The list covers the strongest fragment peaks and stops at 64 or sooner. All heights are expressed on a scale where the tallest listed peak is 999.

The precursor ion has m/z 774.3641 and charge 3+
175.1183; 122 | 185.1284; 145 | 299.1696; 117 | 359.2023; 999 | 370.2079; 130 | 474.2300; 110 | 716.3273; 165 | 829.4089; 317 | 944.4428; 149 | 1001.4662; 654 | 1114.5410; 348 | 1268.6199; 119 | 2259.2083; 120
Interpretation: ALLGQPDFM[Oxidation]AM[Oxidation]LGDIQNDPSR
Match confidence: 0.90
Other possibilities: nothing close
Mods: oxidation on M9 and oxidation on M11; Formula: C98H157N27O34S2; Calculated mass: 2320.0828 Da; Mass error: -5.3 ppm; Share of listed intensity explained: 93%; Bond coverage: 9 of 20; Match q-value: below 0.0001; Organism: Chlamydomonas reinhardtii; Precursor neutral mass: 2320.070 Da; Stretches of unproven order: A1-L2, L3-M11, Q16-N17, P19-S20
Peak labels: 175.1183 -> y1, 359.2023 -> y3, 474.2300 -> y4, 716.3273 -> y6, 829.4089 -> y7, 944.4428 -> y8, 1001.4662 -> y9, 1114.5410 -> y10, 185.1284 -> b2, 1268.6199 -> y12-CH4SO, 299.1696 -> int. LGQ

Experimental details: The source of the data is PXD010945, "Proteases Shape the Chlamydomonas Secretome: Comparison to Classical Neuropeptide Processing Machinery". The sample was obtained from Chlamydomonas reinhardtii. Sample conditions: material: soluble secretome of mating gametes; extract: SDS-PAGE gel slice, tryptic digest. The protein sample was treated with trypsin for digestion. Mass spectrometer used: Orbitrap Fusion.